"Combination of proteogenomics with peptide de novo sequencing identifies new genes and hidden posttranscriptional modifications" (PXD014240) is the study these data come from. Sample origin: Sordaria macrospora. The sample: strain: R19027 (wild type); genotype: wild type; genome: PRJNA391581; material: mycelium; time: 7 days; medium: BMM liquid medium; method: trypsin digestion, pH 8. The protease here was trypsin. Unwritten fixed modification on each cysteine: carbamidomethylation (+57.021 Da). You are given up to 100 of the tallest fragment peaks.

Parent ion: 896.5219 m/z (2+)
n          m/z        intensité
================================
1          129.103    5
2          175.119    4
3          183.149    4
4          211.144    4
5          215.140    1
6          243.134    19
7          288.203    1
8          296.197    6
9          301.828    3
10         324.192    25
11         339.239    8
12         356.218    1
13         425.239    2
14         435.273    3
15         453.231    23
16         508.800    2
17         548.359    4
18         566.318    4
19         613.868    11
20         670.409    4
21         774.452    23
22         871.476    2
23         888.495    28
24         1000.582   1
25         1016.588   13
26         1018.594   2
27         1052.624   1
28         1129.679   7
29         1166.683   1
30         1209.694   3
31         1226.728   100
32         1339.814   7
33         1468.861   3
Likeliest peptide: [Glu->pyro-Glu]-EVIELPLKNPELFLR (leaning)
Neutral mass: 1791.029 Da
Peaks accounted for: 175.12 is y1; 183.15 is int LP-CO; 211.14 is int LP; 215.14 is int IE-CO; 243.13 is int IE; 288.20 is y2; 296.20 is a3; 324.19 is b3; 339.24 is int PLK; 356.22 is int IEL; 425.24 is a4; 435.27 is y3; 453.23 is b4; 508.80 is y8++; 548.36 is y4; 566.32 is b5; 613.87 is y10++; 670.41 is y11++; 774.45 is y6; 871.48 is y7-NH3; 888.50 is y7; 1000.58 is b9-H2O; 1016.59 is y8; 1018.59 is b9; 1129.68 is y9; 1209.69 is y10-NH3; 1226.73 is y10; 1339.81 is y11; 1468.86 is y12